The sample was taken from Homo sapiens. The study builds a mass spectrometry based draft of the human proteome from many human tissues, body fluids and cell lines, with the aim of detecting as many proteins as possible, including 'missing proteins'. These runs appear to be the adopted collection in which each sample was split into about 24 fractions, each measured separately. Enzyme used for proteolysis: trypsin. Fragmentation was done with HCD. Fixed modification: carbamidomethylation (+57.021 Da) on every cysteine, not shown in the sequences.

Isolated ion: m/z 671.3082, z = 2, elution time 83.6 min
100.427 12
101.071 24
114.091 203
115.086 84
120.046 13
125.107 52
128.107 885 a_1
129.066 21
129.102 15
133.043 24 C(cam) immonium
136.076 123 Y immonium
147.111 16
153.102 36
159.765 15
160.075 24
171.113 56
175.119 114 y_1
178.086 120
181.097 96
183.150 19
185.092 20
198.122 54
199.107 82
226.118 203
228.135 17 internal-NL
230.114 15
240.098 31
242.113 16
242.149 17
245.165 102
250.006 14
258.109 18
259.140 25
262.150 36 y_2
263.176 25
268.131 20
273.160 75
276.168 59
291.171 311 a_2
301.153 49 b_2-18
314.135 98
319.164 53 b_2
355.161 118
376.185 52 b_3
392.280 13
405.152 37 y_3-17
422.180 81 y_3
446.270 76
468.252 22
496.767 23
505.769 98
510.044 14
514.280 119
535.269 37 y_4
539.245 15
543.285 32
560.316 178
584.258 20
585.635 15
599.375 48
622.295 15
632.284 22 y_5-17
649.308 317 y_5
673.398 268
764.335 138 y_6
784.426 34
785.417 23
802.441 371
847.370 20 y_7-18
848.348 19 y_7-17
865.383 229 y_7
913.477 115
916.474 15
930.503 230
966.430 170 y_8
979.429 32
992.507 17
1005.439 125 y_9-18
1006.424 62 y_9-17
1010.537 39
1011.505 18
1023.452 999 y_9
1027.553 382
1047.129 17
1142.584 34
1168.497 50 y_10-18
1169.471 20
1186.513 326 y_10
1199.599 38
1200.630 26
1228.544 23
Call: (+42.01)-IYGTTDNLCSR (prob. 99%)
Formula: C55H88N16O21S; Mass error: -0.9 ppm; Protein match: Macrophage mannose receptor 1 (MRC1, P22897); Protein positions: 141-151